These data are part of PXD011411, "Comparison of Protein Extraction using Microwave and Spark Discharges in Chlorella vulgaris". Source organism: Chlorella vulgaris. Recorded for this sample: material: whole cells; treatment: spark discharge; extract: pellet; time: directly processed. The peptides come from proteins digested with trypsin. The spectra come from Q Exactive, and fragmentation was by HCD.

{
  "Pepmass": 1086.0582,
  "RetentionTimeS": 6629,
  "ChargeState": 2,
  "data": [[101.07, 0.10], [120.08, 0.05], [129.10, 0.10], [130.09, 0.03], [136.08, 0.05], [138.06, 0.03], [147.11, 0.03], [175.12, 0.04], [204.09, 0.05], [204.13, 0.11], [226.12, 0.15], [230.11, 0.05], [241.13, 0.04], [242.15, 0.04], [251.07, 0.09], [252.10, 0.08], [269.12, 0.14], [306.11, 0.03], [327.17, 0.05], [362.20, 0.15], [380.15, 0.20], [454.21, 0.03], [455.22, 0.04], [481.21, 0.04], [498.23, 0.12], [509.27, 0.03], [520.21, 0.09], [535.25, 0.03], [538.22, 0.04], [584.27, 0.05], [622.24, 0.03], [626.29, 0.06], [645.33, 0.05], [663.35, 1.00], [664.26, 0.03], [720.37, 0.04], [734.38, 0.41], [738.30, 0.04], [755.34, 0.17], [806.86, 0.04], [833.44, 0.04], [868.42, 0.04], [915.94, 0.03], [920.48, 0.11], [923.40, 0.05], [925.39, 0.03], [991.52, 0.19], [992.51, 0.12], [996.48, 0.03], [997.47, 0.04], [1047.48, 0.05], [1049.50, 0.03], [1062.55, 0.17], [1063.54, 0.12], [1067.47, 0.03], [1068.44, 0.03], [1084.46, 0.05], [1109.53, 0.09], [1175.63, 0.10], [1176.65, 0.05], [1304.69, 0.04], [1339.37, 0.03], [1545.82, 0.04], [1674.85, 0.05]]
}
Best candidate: [+57.0215]-NPQTGAELQIAASVAPGFSAGK
Conf.: 60%
Peaks accounted for: 147.11 [y1] | 204.13 [y2] | 362.20 [y4] | 509.27 [y5] | 663.35 [y7] | 734.38 [y8] | 833.44 [y9] | 920.48 [y10] | 991.52 [y11] | 1062.55 [y12] | 1175.63 [y13] | 1545.82 [y16] | 269.12 [b2] | 498.23 [b4] | 626.29 [b6] | 755.34 [b7] | 868.42 [b8] | 996.48 [b9] | 129.10 [y1-18] | 130.09 [y1-17] | 645.33 [y7-18] | 252.10 [b2-17] | 380.15 [b3-17] | 481.21 [b4-17] | 538.22 [b5-17] | 738.30 [b7-17] | 241.13 [a2] | 226.12 [int. PQ] | 230.11 [int. QT] | 242.15 [int. LQ] | 327.17 [int. PQT] | 455.22 [int. PQTGA] | 101.07 [imm. Q] | 120.08 [imm. F]